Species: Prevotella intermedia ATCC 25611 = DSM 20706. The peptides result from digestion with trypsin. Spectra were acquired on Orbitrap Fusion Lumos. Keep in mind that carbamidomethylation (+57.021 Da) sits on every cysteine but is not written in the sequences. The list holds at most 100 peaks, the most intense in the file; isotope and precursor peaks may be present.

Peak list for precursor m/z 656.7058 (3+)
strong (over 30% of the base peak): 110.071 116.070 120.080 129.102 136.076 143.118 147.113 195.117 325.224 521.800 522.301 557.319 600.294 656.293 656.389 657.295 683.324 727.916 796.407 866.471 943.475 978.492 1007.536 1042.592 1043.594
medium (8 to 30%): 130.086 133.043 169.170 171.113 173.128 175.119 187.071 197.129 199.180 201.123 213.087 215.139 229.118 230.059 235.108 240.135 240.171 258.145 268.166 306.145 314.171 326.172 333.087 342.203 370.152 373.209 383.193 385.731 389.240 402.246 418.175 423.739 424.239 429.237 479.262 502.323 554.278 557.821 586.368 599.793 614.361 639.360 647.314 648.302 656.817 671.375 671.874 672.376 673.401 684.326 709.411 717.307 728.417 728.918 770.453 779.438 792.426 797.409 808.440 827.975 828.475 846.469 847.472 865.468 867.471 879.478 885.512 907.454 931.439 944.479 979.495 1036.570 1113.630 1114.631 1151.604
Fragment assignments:
ion	m/z
y1 +R	175.119
y6	709.411
y7 +H	846.469
y7(2+)	423.739
y9 +PV	1042.592
y9(2+)	521.800
y10 +A	1113.630
y10(2+)	557.319
y12(2+) +DL	671.375
y13(2+) +I	727.916
y15(2+) +SL	827.975
b2 +GI	171.113
b3 +E[Methyl]	314.171
b4-H2O	383.193
a2	143.118
int. APV	268.166
int. LID	342.203
int. SLID	429.237
immonium H	110.071
y7(2+) 13C	424.239
y9(2+) 13C	522.301
y10(2+) 13C	557.821
y12(2+) 13C	671.874
y12(2+) 13C2	672.376
y13(2+) 13C	728.417
y13(2+) 13C2	728.918
y15(2+) 13C	828.475
y7 13C	847.472
y9 13C	1043.594
y10 13C	1114.631
Assignment: GIE[Methyl]SLIDLAPVHNLGHLR
Reliability: 0.90
Runners-up: -
Formula: C88H146N26O25
Matched intensity: 32%
Protein match: Acetate kinase (ackA, A0A1P8JJ29)
Position in protein: 112-129
Measured neutral mass: 1967.096 Da
Residues whose order the peaks leave open: G1-I2, S4-L5, D7-L8, P10-V11, N13-L17